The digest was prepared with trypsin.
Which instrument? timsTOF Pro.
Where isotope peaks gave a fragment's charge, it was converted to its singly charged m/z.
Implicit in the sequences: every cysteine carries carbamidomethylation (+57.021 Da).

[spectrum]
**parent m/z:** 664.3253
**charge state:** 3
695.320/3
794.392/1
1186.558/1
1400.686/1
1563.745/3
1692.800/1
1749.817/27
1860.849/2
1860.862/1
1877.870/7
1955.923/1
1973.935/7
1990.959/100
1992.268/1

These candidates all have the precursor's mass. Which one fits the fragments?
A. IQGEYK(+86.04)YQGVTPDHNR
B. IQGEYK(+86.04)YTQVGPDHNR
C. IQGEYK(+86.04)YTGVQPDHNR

B, that is, IQGEYK(+86.04)YTQVGPDHNR. Per candidate, the matched b and y ions number 6 for A, 8 for B and 6 for C.

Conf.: strong, 90%
Assignments:
y6+ 695.320
y7+ 794.392
y10+ 1186.558
y11+ 1400.686
y12+ 1563.745
y13+ 1692.800
y14+ 1749.817
y15+ 1877.870
y15-NH3+ 1860.849
prec+ 1990.959